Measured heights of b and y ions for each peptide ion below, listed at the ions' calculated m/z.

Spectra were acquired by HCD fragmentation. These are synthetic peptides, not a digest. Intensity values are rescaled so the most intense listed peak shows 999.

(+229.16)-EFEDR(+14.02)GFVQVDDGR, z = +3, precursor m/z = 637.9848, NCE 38
175.12 110 y1
232.14 999 y2
347.17 380 y3
359.21 110 b1
460.74 50 b5^2
462.19 70 y4
489.25 10 b6^2
506.28 60 b2
561.26 80 y5
562.78 60 b7^2
581.80 200 y10^2
612.32 90 b8^2
635.32 120 b3
639.32 100 y11^2
676.35 210 b9^2
689.32 100 y6
725.88 30 b10^2
750.35 160 b4
777.37 50 y13^2
783.39 270 b11^2
788.39 70 y7
840.91 340 b12^2
869.42 70 b13^2
935.46 30 y8
992.48 90 y9

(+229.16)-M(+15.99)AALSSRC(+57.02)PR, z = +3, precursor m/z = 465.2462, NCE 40
175.12 461 y1
272.17 340 y2
294.66 55 y4^2
338.17 154 y5^2
377.21 121 b1
381.69 66 y6^2
432.20 362 y3
448.24 220 b2
473.75 220 y8^2
509.27 999 y9^2
519.28 132 b3
588.30 285 y4
632.36 33 b4
675.34 44 y5
762.37 55 y6
875.45 33 y7
946.49 33 y8
1017.53 33 y9

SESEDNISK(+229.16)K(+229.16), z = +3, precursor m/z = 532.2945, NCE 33
217.08 340 b2
304.11 60 b3
367.27 100 y2^2
376.28 110 y1
410.79 779 y3^2
433.16 10 b4
467.33 220 y4^2
524.35 370 y5^2
548.18 10 b5
581.86 470 y6^2
646.38 220 y7^2
689.90 999 y8^2
754.42 10 y9^2
775.31 10 b7
820.57 10 y3